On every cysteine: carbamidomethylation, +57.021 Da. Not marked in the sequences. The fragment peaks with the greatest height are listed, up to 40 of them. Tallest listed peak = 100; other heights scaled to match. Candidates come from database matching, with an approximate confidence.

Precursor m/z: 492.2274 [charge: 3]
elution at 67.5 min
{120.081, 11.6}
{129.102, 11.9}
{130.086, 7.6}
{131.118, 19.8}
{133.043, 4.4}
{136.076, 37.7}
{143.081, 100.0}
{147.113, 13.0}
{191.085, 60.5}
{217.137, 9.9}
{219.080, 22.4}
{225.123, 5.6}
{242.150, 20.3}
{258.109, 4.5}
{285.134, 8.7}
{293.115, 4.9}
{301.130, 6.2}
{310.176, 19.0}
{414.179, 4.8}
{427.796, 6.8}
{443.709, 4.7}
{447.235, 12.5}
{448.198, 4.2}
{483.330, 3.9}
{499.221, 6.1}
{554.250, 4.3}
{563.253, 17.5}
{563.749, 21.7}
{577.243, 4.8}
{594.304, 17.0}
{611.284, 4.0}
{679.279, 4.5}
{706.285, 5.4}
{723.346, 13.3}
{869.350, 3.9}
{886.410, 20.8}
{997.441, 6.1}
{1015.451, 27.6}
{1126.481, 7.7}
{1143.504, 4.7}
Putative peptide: SMLQEYEFHYK (prob. 99%)
Modifications: none; Chemical formula: C68H95N15O20S; Precursor mass error: +0.4 ppm; Explained intensity: 70%; Protein's organism: Trichoplusia ni; Observed mass: 1473.660 Da; Stretches of unproven order: S1-M2
Peak identities:
a2 191.085
imm(Y) 136.076
y7 1015.451
b2 219.080
y8-NH3++ 563.749
y6 886.410
LQ internal 242.150
y2 310.176
y8-H2O++ 563.253
y4 594.304
y5 723.346
y1 147.113
y3 447.235
y1-H2O 129.102
imm(F) 120.081
FH internal 285.134
y8-NH3 1126.481
y1-NH3 130.086
HY internal 301.130
y7-H2O++ 499.221
y7-H2O 997.441
EY internal 293.115
EFH internal 414.179
YEFH internal 577.243
y6++ 443.709
y8 1143.504
QE internal 258.109
FHY internal 448.198

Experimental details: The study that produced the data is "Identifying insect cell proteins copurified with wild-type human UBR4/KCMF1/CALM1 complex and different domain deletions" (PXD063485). Sample species: Trichoplusia ni. The enzyme used for digestion was trypsin. Note that the data were acquired on Orbitrap Exploris 480 with HCD fragmentation.